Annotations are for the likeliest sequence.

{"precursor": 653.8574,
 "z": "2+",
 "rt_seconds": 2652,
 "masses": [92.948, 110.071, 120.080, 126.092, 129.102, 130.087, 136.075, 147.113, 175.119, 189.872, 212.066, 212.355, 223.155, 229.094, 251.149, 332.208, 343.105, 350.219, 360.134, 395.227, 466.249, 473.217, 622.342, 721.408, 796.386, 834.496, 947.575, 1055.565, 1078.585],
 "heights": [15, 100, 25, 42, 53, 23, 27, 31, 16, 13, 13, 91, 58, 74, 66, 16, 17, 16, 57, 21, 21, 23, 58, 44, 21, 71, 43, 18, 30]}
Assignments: 175.119 -> y1 +R; 466.249 -> y4 +HGP; 622.342 -> y6 +GV; 721.408 -> y7 +V; 834.496 -> y8 +L; 947.575 -> y9 +L; 229.094 -> b2 +NN; 360.134 -> b3 +M; 473.217 -> b4 +L; 212.066 -> b2-NH3; 343.105 -> b3-NH3; 110.071 -> imm. H
Sequence: NNMLLVGVHGPR
Match confidence: 99%
PTMs: none | Elemental formula: C56H95N19O15S | Bond coverage: 7 of 11 | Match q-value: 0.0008 | Protein: Filamin-A (FLNA, P21333) | Stretches of unproven order: G7-V8, H9-P11

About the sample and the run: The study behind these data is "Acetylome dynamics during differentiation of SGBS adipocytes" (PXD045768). The analysed material came from Homo sapiens. Sample details: strain: SGBS; material: differentiating adipocytes (cells); treatment: adipogenic differentiation; extract: acetyl-lysine immunoaffinity enriched peptides. The digesting enzyme was trypsin. Data acquired on Q Exactive HF.